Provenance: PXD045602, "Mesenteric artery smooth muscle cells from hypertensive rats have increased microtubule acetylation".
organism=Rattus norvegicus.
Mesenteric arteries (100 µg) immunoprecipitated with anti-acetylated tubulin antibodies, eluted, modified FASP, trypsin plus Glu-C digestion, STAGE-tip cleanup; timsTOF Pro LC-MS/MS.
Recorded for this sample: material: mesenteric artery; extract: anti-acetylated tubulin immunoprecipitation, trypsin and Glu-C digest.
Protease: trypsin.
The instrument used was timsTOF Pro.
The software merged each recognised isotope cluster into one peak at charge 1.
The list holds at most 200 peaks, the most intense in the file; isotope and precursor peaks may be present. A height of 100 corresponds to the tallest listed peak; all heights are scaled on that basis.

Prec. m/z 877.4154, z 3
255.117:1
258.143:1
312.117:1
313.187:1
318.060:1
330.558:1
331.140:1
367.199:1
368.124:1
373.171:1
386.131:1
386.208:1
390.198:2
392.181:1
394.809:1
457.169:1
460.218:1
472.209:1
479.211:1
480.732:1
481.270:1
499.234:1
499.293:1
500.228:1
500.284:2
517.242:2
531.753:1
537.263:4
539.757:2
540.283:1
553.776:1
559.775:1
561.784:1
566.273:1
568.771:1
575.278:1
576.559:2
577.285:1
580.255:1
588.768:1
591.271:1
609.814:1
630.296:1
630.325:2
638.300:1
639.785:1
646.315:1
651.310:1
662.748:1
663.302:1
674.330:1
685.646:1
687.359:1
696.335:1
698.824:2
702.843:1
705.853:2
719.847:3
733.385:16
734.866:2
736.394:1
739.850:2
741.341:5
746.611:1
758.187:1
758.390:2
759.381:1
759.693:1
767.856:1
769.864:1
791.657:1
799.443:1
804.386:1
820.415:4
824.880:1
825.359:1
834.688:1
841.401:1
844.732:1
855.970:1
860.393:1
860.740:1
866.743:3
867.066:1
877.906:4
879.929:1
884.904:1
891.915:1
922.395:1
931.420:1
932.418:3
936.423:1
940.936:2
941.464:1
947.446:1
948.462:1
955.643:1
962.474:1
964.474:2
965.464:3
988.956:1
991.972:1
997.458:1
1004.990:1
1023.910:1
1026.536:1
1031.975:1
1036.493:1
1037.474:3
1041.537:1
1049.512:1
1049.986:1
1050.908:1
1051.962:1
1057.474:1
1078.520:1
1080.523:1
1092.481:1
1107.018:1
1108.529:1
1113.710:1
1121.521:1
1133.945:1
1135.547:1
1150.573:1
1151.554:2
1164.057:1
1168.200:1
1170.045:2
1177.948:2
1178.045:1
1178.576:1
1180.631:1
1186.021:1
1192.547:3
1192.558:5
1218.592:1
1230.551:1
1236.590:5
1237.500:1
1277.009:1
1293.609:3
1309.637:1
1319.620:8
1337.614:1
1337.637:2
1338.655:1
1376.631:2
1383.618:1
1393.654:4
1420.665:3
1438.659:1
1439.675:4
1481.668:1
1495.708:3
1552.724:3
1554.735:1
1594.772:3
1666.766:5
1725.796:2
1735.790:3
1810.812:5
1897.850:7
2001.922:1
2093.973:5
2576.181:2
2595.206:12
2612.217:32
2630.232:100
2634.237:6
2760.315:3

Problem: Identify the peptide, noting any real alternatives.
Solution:
1) LKGEAMQYDLSTTGGNSGSPVFNEK | 0.99

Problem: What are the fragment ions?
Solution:
y2-H2O: 258.143
internal AMQ: 331.140
y6(2+): 367.199
y3-NH3: 373.171
y3: 390.198
internal YDL: 392.181
internal YDLS: 479.211
b5-H2O: 481.270
b5: 499.293
y4: 537.263
y10(2+): 539.757
b10-H2O(2+): 566.273
b10(2+): 575.278
b6: 630.325
y13-H2O(2+): 638.300
b13(2+): 719.847
y6: 733.385
b14-NH3(2+): 739.850
y15(2+): 741.341
b7: 758.390
b15-H2O(2+): 767.856
y7: 820.415
b16-H2O(2+): 824.880
y9-NH3: 947.446
y9: 964.474
b20-H2O(2+): 988.956
y19-H2O(2+): 991.972
y20-H2O(2+): 1057.474
y10: 1078.520
y11: 1135.547
b23(2+): 1178.045
y23-H2O(2+): 1186.021
y12: 1192.558
b11-H2O: 1218.592
b11: 1236.590
y13: 1293.609
a12: 1309.637
b12-H2O: 1319.620
b12: 1337.637
y14-H2O: 1376.631
b13-H2O: 1420.665
b13: 1438.659
y15: 1481.668
b14: 1495.708
b15: 1552.724
y16: 1594.772
b16: 1666.766
b17-H2O: 1735.790
b18: 1810.812
b19: 1897.850
b21: 2093.973
prec: 2630.232

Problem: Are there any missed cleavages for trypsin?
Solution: Cleavage was missed after K2, for a total of 1.

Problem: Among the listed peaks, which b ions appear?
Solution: b5, b6, b7, b10, b11, b12, b13, b14, b15, b16, b18, b19, b21 and b23.

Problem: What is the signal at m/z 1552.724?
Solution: That's b15 at m/z 1552.724, in other words the first 15 residues (LKGEAMQYDLSTTGG), charge 1+.

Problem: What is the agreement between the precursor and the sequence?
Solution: m/z calculated: 877.4183. Resulting error: -3.3 ppm.